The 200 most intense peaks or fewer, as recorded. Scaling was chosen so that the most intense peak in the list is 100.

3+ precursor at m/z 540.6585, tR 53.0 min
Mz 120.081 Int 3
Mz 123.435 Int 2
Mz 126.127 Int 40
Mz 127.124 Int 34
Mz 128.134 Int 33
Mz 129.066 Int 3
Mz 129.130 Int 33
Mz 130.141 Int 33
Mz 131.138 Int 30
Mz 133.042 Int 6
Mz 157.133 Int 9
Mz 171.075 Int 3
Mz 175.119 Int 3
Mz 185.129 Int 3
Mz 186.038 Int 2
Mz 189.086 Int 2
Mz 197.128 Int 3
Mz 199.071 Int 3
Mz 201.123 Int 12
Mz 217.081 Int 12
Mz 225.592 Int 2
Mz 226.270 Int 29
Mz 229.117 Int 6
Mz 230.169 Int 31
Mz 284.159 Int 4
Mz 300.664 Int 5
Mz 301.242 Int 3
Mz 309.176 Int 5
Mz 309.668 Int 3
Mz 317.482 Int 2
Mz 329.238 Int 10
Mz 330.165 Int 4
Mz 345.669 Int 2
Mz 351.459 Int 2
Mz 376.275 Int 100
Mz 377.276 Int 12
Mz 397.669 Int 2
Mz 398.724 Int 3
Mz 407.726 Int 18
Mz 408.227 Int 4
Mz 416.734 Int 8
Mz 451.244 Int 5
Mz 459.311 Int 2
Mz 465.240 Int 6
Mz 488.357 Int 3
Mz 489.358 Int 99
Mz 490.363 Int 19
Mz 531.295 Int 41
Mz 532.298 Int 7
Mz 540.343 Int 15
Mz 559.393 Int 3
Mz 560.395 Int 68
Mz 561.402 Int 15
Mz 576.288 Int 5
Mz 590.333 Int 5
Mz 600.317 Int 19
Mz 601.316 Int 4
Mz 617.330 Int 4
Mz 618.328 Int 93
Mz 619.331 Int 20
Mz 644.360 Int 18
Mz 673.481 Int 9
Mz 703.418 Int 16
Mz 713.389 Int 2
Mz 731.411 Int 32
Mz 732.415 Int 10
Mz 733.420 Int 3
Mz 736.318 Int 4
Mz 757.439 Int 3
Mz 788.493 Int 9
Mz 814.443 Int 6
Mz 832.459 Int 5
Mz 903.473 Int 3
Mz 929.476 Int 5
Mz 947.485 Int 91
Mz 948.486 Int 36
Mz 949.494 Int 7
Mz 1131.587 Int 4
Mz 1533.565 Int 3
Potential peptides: {"[TMT6plex]-VSDSLTDLALK[TMT6plex]": "secure, 99%"}
Calculated mass: 1618.9547 Da
Precursor error: -0.7 ppm
Matched intensity: 83%
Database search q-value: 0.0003
Species: Homo sapiens
Peak identities: 376.275 y1, 489.358 y2, 618.328 b4, 947.485 b7, 560.395 y3, 531.295 b3, 126.127 reporter, 948.486 b7 iso1, 127.124 reporter, 128.134 reporter, 130.141 reporter, 129.130 reporter, 731.411 b5, 230.169 cleaved tag, 131.138 reporter, 619.331 b4 iso1, 490.363 y2 iso1, 600.317 b4-H2O, 703.418 a5, 561.402 y3 iso1, 377.276 y1 iso1, 201.123 int SL, 217.081 int TD, 329.238 b1, 732.415 b5 iso1, 157.133 int LA-CO, 673.481 y4, 532.298 b3 iso1, 949.494 b7 iso2, 229.117 int DL, 814.443 b6-H2O, 832.459 b6, 929.476 b7-H2O, 590.333 a4, 330.165 int LTD, 601.316 b4-H2O iso1, 199.071 int TD-H2O, 733.420 b5 iso2, 185.129 int LA, 301.242 a1, 189.086 int TD-CO

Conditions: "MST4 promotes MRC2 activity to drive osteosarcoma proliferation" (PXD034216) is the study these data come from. The biological source of the sample is Homo sapiens. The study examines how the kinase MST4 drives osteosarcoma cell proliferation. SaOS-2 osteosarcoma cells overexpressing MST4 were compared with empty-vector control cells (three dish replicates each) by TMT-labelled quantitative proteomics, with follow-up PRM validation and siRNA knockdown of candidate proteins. Experimental condition: strain: SaOS-2; material: osteosarcoma cells; tmt mix: MST4 overexpression and empty vector control, three replicates each. Digestion of the proteins employed trypsin. Precursors were fragmented using HCD; instrument: Orbitrap Fusion.